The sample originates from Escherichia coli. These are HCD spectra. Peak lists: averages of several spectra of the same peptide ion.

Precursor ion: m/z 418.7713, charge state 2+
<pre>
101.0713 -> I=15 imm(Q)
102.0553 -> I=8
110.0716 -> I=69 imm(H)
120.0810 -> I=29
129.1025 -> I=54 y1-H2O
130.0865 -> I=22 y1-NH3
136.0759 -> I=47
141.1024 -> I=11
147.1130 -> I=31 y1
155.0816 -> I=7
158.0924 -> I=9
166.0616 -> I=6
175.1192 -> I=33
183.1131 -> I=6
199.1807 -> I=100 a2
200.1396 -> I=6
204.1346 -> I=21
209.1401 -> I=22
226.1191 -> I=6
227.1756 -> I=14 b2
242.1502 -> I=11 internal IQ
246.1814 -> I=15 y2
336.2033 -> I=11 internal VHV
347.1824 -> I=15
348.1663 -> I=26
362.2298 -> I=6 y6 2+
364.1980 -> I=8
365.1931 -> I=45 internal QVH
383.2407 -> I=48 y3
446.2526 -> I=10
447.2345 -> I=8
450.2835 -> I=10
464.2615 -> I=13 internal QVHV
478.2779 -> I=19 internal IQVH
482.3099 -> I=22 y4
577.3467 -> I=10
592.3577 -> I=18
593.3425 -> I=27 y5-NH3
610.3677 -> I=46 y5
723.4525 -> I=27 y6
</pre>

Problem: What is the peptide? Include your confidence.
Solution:
1) IIQVHVK, probability 99%